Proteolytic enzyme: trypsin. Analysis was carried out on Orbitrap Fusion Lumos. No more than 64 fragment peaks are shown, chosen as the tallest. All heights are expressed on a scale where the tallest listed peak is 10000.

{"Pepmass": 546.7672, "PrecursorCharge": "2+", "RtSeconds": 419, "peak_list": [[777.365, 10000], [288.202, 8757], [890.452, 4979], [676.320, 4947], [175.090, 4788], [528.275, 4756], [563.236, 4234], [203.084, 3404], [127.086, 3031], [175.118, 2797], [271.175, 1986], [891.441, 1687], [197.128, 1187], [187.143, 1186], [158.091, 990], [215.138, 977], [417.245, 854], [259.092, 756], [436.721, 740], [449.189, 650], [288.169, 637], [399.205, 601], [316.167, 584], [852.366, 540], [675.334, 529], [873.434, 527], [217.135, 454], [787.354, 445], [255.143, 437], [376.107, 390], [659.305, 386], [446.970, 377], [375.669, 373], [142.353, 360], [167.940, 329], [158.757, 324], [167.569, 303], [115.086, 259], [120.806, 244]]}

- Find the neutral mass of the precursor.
  Applying (m/z − 1.00728) × 2 yields 1091.520 Da.

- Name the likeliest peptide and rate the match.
  AMLTLNNC(cam)R
Estimated confidence: very high, 99%

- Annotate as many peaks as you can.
  175.118 [y1], 449.189 [y3], 563.236 [y4], 676.320 [y5], 777.365 [y6], 890.452 [y7], 203.084 [b2], 316.167 [b3], 158.091 [y1-NH3], 873.434 [y7-NH3], 436.721 [y7-H2O(2+)], 399.205 [b4-H2O], 175.090 [a2], 288.169 [a3], 187.143 [int LT-CO], 197.128 [int LT-H2O], 215.138 [int LT]

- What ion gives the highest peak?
  Ion: y6. m/z: 777.365. Corresponds to the last 6 residues (TLNNCR), charge 1+.

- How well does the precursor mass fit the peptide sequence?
  Theory gives m/z 546.7681; the error is then -1.6 ppm.